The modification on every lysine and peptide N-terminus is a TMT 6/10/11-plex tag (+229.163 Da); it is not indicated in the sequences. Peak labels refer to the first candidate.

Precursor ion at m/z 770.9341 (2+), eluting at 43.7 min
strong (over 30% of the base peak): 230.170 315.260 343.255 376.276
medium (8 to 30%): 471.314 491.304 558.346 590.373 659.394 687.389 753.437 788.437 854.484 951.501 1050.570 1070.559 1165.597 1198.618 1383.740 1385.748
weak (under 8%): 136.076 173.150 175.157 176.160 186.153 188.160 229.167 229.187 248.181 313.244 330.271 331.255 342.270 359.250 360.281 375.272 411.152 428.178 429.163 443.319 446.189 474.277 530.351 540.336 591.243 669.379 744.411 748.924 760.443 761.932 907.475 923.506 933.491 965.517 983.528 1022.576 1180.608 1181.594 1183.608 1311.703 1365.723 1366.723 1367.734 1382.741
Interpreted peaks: y1 +K = 376.28, y2 +D = 491.30, y3 +V = 590.37, y4 +Y = 753.44, y5 +T = 854.48, y6 +E = 983.53, y7 +S = 1070.56, y8 +Q = 1198.62, b1 +I = 343.26, b2 +Q = 471.31, b3 +S = 558.35, b4 +E = 687.39, b5 +T = 788.44, b6 +Y = 951.50, b7 +V = 1050.57, b8 +D = 1165.60, y1-NH3 = 359.25, y2-NH3 = 474.28, y6-H2O = 965.52, y8-H2O = 1180.61, y8-NH3 = 1181.59, b3-H2O = 540.34, b4-H2O = 669.38, b6-H2O = 933.49, a1 = 315.26, a2 = 443.32, a3 = 530.35, a4 = 659.39, a5 = 760.44, a6 = 923.51, a7 = 1022.58, parent-H2O++ = 761.93, internal QSET = 446.19, Imm-Y = 136.08, cleaved tag = 230.17
Matches:
1. IQSETYVDK [0.99]
Mods: only the fixed ones
Formula: C63[13C]8H115N13[15N]2O22
Precursor mass error: -0.9 ppm
Explained intensity: 84%
Bonds covered: 8 of 8
Protein's organism: Drosophila melanogaster
Residues the ladder does not order: none

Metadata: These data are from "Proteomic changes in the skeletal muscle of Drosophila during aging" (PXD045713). The sample material stems from Drosophila melanogaster. The proteins had been digested by trypsin. Recorded with HCD fragmentation (instrument: Orbitrap Fusion).